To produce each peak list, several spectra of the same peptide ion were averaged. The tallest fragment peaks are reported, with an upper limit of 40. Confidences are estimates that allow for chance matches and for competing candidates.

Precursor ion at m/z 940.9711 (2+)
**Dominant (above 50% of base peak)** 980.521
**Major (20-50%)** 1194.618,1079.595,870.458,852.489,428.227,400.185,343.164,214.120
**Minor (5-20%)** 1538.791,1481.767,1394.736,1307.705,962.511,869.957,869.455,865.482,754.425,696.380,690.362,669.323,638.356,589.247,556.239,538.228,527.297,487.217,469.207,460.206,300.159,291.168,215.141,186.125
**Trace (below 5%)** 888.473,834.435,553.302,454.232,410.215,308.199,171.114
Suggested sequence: (carb)-GIEGSSLDVPENIVHSGK - 99%
PTMs: carbamylation on the N-terminus | Theoretical neutral mass: 1879.9276 Da | Explained intensity: 73% | Cleavages seen: 12 of 17 | From protein: Nucleotide-binding protein YajQ (yajQ, P0A8E7) | Protein positions: 73-90 | Protein's organism: Escherichia coli
Labelled peaks: a2+ (186.125), b2+ (214.120), y3+ (291.168), internal-IEG (300.159), b3+ (343.164), b4+ (400.185), y4-H2O+ (410.215), y4+ (428.227), internal-PENI (454.232), b5-H2O+ (469.207), b5+ (487.217), y5+ (527.297), internal-PENIV (553.302), b6-H2O+ (556.239), b7-H2O+ (669.323), internal-PENIVH (690.362), y7+ (754.425), y9-H2O+ (962.511), y9+ (980.521), y10+ (1079.595), y11+ (1194.618), y12+ (1307.705), y13+ (1394.736), y14+ (1481.767), y15+ (1538.791)

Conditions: The sample was prepared from Escherichia coli. The spectra were recorded with HCD fragmentation.